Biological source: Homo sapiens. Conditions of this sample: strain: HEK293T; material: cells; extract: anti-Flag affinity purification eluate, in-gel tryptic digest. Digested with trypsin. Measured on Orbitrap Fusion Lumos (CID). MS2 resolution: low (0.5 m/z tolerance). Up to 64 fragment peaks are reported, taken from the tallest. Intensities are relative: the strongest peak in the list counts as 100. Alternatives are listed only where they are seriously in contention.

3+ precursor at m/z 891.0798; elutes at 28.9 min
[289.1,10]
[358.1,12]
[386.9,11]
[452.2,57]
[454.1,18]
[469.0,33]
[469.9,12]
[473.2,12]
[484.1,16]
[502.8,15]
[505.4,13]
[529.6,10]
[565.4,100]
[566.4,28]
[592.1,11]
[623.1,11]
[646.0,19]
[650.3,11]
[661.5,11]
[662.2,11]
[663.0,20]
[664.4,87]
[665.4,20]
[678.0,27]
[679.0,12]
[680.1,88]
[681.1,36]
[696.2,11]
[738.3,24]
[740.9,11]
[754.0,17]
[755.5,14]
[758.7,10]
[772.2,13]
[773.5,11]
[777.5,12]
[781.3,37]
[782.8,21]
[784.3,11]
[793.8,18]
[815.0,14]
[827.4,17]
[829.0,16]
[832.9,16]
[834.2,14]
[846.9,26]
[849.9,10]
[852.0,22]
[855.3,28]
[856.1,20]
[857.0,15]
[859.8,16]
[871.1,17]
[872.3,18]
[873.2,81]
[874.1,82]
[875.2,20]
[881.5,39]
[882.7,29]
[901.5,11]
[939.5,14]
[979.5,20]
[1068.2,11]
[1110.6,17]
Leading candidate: ERPTPSLNNNC[+47.9847]TTSEDSLVLYNR, probability 35%
Observed mass: 2670.218 Da
Labelled peaks:
[289.1,10] y2+
[358.1,12] unassigned
[386.9,11] unassigned
[452.2,57] y3+
[454.1,18] unassigned
[469.0,33] unassigned
[469.9,12] unassigned
[473.2,12] unassigned
[484.1,16] b4+
[502.8,15] unassigned
[505.4,13] b9++
[529.6,10] unassigned
[565.4,100] y4+
[566.4,28] y4+ isotope
[592.1,11] unassigned
[623.1,11] unassigned
[646.0,19] unassigned
[650.3,11] b6-H2O+
[661.5,11] unassigned
[662.2,11] unassigned
[663.0,20] unassigned
[664.4,87] y5+
[665.4,20] y5+ isotope
[678.0,27] unassigned
[679.0,12] unassigned
[680.1,88] unassigned
[681.1,36] unassigned
[696.2,11] unassigned
[738.3,24] unassigned
[740.9,11] unassigned
[754.0,17] unassigned
[755.5,14] unassigned
[758.7,10] unassigned
[772.2,13] unassigned
[773.5,11] unassigned
[777.5,12] y6+
[781.3,37] b7+
[782.8,21] unassigned
[784.3,11] unassigned
[793.8,18] unassigned
[815.0,14] unassigned
[827.4,17] unassigned
[829.0,16] unassigned
[832.9,16] unassigned
[834.2,14] unassigned
[846.9,26] b15++
[849.9,10] unassigned
[852.0,22] unassigned
[855.3,28] unassigned
[856.1,20] unassigned
[857.0,15] unassigned
[859.8,16] unassigned
[871.1,17] unassigned
[872.3,18] unassigned
[873.2,81] unassigned
[874.1,82] unassigned
[875.2,20] unassigned
[881.5,39] unassigned
[882.7,29] unassigned
[901.5,11] unassigned
[939.5,14] unassigned
[979.5,20] y8+
[1068.2,11] unassigned
[1110.6,17] b20++